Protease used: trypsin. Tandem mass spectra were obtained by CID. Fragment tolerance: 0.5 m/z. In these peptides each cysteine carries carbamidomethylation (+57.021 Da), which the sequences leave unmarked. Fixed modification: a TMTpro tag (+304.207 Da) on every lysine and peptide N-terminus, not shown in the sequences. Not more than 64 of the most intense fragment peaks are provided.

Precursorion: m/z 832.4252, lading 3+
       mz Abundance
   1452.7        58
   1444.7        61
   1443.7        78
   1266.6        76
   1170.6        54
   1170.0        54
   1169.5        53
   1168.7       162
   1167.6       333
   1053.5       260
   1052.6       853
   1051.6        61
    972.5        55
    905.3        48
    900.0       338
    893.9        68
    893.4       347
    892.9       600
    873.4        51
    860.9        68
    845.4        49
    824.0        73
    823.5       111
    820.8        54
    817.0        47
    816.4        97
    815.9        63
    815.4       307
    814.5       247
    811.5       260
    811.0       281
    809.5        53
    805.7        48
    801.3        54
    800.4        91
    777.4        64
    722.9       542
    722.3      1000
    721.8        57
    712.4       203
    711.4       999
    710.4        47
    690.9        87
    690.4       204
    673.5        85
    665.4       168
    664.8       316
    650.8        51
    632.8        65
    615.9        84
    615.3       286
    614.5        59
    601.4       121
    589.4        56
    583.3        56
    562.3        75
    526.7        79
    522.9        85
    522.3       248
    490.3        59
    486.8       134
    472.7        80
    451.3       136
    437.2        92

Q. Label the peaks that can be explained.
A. 451.3 y1; 614.5 y2; 711.4 y3; 1052.6 y6; 526.7 y6^2; 1167.6 y7; 1266.6 y8; 1452.7 y9; 589.4 b2; 873.4 b4; 437.2 b4^2; 972.5 b5; 486.8 b5^2; 522.3 b6^2; 615.3 b7^2; 664.8 b8^2; 1443.7 b9; 722.3 b9^2; 892.9 b12^2; 809.5 y4-NH3; 845.4 a4; 712.4 y3 M+1; 1053.5 y6 M+1; 1168.7 y7 M+1; 1444.7 b9 M+1

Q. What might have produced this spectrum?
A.
#1 HM[+15.9949]FHVAWVDPEDPYK	99%

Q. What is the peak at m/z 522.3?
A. The signal at m/z 522.3 corresponds to b6^2, namely the first 6 residues (HMFHVA), charge 2+.

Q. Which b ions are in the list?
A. b2, b4, b5, b6, b7, b8, b9 and b12.

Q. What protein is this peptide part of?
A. Acetyl-CoA carboxylase 1 (ACACA, Q13085), residues 1732 to 1746.

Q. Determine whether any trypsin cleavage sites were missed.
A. It has none.